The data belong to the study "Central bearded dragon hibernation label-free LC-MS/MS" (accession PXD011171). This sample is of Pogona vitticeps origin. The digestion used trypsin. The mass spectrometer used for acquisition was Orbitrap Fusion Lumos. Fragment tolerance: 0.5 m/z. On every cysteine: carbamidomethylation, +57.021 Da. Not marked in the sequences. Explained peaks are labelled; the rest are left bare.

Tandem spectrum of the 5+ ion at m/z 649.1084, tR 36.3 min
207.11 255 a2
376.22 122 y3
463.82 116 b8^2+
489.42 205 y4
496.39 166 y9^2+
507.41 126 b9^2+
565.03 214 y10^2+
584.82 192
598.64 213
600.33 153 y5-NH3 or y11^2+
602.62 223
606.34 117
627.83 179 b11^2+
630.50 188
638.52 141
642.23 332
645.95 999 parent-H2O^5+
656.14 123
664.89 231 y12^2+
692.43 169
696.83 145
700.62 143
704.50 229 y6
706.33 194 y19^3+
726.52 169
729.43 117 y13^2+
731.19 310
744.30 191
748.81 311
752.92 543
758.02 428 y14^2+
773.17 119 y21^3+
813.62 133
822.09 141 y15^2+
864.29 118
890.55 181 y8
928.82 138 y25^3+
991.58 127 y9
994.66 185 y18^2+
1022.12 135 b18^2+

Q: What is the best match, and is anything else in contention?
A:
1. SFSHESNHSLKSEEQGEEAHTSVSKINSR [confident]

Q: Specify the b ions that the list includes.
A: b8, b9, b11 and b18.